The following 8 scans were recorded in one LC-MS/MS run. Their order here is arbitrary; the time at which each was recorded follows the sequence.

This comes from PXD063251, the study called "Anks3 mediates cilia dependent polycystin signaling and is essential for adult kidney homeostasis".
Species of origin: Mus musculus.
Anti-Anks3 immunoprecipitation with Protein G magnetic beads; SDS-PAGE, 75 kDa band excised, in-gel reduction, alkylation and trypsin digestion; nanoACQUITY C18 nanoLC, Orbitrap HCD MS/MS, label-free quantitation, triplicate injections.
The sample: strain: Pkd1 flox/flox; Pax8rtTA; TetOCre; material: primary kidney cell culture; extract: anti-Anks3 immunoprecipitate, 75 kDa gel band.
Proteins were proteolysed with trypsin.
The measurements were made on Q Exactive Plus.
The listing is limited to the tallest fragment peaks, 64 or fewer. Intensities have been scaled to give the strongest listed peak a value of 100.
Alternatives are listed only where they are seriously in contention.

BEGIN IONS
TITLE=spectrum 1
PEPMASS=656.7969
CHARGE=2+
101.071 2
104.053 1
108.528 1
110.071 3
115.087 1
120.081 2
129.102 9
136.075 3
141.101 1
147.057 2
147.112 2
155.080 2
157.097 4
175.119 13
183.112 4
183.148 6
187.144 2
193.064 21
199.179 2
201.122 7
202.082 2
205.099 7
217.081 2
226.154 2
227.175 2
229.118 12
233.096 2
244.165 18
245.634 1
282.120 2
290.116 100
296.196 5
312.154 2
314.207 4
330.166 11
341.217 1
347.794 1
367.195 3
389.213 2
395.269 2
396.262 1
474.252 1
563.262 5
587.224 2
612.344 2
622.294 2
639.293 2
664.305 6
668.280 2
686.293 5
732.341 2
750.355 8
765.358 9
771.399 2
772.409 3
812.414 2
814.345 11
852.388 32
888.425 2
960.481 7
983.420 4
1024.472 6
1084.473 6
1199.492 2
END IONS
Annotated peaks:
175.119,y1
389.213,y3
563.262,y4
664.305,y5
765.358,y6
852.388,y7
983.420,y8
1084.473,y9
1199.492,y10
229.118,b2
330.166,b3
312.154,b3-18
201.122,a2
104.053,Imm-M
Peptide call: LDTMSTTC[Propionamide]VDR (confidence 90%)
RT (min): 50.6

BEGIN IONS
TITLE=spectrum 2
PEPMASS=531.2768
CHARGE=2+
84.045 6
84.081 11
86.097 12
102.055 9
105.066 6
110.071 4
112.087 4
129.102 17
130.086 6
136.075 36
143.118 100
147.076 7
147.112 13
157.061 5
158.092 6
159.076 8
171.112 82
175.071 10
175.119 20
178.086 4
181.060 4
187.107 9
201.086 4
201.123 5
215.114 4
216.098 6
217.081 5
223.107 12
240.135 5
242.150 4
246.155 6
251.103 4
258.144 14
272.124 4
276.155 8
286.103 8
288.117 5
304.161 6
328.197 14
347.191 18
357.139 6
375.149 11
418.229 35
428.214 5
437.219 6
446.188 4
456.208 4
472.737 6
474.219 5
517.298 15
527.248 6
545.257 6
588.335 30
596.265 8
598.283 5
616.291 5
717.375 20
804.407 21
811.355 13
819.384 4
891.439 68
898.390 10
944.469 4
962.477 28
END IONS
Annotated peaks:
147.112,y1
276.155,y2
347.191,y3
418.229,y4
517.298,y5
588.335,y6
717.375,y7
804.407,y8
891.439,y9
962.477,y10
171.112,b2
258.144,b3
474.219,b5
545.257,b6
129.102,y1-18
130.086,y1-17
437.219,y9-18(2+)
944.469,y10-18
472.737,y10-18(2+)
240.135,b3-18
456.208,b5-18
527.248,b6-18
143.118,a2
147.076,internal SS-28
157.061,internal SS-18
159.076,internal AS
175.071,internal SS
201.086,internal EA
217.081,internal SE
242.150,internal AVA
272.124,internal AAE
288.117,internal SEA
375.149,internal ASSE
84.045,Imm-E-18
84.081,Imm-K-17
102.055,Imm-E
Peptide call: VASSEAVAAEK (confidence 99%)
RT (min): 28.5

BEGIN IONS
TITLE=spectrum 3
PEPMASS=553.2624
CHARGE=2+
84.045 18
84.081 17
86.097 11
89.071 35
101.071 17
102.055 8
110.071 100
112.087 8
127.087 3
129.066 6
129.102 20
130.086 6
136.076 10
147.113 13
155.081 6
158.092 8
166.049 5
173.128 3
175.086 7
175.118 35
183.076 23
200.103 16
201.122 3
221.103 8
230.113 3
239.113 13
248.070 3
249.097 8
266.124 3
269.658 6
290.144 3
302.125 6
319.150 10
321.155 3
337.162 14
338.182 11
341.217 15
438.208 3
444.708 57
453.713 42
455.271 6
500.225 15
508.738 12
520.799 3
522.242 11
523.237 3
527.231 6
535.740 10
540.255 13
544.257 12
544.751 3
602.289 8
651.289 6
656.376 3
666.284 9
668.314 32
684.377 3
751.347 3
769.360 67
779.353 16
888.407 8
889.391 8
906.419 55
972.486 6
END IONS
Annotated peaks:
175.118,y1
338.182,y2
540.255,y3
668.314,y4
769.360,y5
906.419,y6
453.713,y6(2+)
200.103,b2
337.162,b3
438.208,b4
158.092,y1-17
321.155,y2-17
522.242,y3-18
651.289,y4-17
751.347,y5-18
888.407,y6-18
889.391,y6-17
444.708,y6-18(2+)
508.738,y7-18(2+)
183.076,b2-17
319.150,b3-18
544.257,prec-18(2+)
544.751,prec-17(2+)
221.103,internal HT-18
230.113,internal TQ
239.113,internal HT
266.124,internal QH
84.045,Imm-Q-17
101.071,Imm-Q
110.071,Imm-H
112.087,Imm-R-17
136.076,Imm-Y
Peptide call: AQHTQW[Oxidation]YR (confidence 90%)
RT (min): 28.2

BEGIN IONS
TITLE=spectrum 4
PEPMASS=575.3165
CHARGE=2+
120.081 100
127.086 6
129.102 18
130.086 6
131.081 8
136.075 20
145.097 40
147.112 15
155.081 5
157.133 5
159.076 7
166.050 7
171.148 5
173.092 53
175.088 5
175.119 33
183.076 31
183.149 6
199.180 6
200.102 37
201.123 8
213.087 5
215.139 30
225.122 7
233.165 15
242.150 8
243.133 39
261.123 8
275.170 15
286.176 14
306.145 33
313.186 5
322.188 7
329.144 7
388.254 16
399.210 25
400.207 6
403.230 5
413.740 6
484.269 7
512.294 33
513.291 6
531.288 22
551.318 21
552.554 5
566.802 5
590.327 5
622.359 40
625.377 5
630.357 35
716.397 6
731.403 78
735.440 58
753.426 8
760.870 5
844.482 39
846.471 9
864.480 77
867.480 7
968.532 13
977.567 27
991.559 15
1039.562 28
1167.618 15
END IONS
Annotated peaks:
175.119,y1
403.230,y3
531.288,y4
630.357,y5
731.403,y6
844.482,y7
991.559,y8
159.076,b2
306.145,b3
413.740,y7-18(2+)
131.081,a2
566.802,prec-17(2+)
120.081,Imm-F
Peptide call: SAFLTVQLDR (confidence 99%)
RT (min): 102.1

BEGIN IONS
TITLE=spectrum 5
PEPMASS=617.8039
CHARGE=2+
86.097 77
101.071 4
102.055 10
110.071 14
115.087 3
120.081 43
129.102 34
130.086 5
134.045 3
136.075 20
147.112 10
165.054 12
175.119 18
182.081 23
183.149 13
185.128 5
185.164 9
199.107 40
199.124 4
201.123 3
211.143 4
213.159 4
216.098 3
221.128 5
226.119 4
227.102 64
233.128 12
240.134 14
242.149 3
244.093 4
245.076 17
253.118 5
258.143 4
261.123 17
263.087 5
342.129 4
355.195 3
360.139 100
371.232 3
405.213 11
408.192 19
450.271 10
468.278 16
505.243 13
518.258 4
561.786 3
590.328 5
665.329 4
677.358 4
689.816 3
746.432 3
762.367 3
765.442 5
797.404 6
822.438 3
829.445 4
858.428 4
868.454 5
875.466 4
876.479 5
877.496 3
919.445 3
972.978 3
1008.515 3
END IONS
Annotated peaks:
134.045,y1
263.087,y2
360.139,y3
258.143,b2
355.195,b3
518.258,b4
665.329,b5
875.466,b7
245.076,y2-18
342.129,y3-18
240.134,b2-18
858.428,b7-17
102.055,a1
183.149,internal PI-28
199.107,internal PE-28
211.143,internal PI
227.102,internal PE
233.128,internal PY-28
261.123,internal PY
408.192,internal PYF
505.243,internal PYFP
86.097,Imm-L/I
120.081,Imm-F
136.075,Imm-Y
Peptide call: EKPYFPIPED (confidence 98%)
RT (min): 99.4

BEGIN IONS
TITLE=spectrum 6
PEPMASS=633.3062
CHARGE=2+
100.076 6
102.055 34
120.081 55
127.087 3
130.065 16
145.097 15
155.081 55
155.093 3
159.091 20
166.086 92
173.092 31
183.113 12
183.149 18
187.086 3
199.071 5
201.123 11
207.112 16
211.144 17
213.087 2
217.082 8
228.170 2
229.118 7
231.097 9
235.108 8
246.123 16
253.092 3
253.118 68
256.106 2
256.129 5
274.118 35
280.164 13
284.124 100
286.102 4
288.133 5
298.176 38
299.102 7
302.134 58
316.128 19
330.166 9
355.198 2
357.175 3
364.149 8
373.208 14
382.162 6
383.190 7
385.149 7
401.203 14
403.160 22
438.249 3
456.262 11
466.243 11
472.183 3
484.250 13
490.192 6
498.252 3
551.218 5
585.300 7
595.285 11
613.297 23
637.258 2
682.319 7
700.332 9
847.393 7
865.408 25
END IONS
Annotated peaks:
166.086,y1
253.118,y2
382.162,y3
865.408,y7
173.092,b2
302.134,b3
401.203,b4
498.252,b5
235.108,y2-18
364.149,y3-18
637.258,y5-18
847.393,y7-18
155.081,b2-18
284.124,b3-18
383.190,b4-18
145.097,a2
373.208,a4
183.113,internal LS-18
183.149,internal PL-28
199.071,internal ES-18
201.123,internal LS
211.144,internal PL
213.087,internal TE-18
217.082,internal ES
229.118,internal EV
231.097,internal TE
246.123,internal SW-28
256.106,internal SW-18
274.118,internal SW
280.164,internal PLS-18
288.133,internal WE-28
298.176,internal PLS
316.128,internal WE
330.166,internal TEV
385.149,internal SWE-18
403.160,internal SWE
490.192,internal SWES
613.297,internal PLSWE
700.332,internal PLSWES
102.055,Imm-E
120.081,Imm-F
159.091,Imm-W
Peptide call: ATEVPLSWESF (confidence 99%)
RT (min): 145.1

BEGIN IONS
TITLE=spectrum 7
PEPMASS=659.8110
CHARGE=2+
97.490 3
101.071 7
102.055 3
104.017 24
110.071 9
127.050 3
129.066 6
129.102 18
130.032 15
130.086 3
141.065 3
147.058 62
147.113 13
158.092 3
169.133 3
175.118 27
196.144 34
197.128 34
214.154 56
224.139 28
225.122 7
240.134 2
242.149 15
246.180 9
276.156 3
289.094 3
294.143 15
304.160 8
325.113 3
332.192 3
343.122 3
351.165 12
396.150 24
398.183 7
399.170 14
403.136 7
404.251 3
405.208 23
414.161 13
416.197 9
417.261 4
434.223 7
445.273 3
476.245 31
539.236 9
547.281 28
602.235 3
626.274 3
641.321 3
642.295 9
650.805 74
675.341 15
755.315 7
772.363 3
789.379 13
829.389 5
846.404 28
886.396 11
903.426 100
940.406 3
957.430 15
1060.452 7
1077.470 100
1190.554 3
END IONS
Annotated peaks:
175.118,y1
304.160,y2
405.208,y3
476.245,y4
547.281,y5
675.341,y6
789.379,y7
846.404,y8
903.426,y9
1077.470,y10
539.236,y10(2+)
1190.554,y11
242.149,b2
416.197,b3
158.092,y1-17
772.363,y7-17
886.396,y9-17
1060.452,y10-17
224.139,b2-18
225.122,b2-17
398.183,b3-18
399.170,b3-17
626.274,b6-18
755.315,b7-17
101.071,a1
214.154,a2
650.805,prec-18(2+)
289.094,internal C[Propionamide]GG
403.136,internal C[Propionamide]GGN
102.055,Imm-E
Peptide call: QLC[Propionamide]GGNQAATER (confidence 90%)
RT (min): 29.0

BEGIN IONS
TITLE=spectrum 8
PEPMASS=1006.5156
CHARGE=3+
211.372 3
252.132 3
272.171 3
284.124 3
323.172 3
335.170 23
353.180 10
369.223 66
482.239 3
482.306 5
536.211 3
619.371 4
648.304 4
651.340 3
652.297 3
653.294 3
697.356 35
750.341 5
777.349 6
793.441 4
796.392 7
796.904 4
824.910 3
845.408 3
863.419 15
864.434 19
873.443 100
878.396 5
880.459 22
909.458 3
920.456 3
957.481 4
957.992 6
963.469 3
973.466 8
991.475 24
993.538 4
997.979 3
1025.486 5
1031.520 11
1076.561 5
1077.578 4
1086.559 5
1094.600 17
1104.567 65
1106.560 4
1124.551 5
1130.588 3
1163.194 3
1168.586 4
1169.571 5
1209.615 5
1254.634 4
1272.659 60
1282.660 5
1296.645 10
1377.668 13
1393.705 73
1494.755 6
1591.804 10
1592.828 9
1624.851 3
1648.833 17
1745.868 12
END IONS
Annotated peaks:
272.171,y2
369.223,y3
482.306,y4
619.371,y5
793.441,y7
880.459,y8
993.538,y9
1094.600,y10
1209.615,y11
1296.645,y12
1393.705,y13
697.356,y13(2+)
1494.755,y14
1591.804,y15
796.392,y15(2+)
1648.833,y16
824.910,y16(2+)
1745.868,y17
873.443,y17(2+)
957.481,y19(2+)
1282.660,y25(2+)
648.304,b7
777.349,b8
878.396,b9
991.475,b10
1104.567,b11
1272.659,b13
1624.851,b17
1077.578,y10-17
864.434,y17-18(2+)
973.466,b10-18
1086.559,b11-18
1254.634,b13-18
252.132,internal PGP
284.124,internal APN[Deamidated]
323.172,internal PAPG
353.180,internal PGPT
536.211,internal PN[Deamidated]GHE
Peptide call: LGAPN[Deamidated]GHETLLPAPGPTPSDTLSSSHLPPR (confidence 90%)
RT (min): 104.8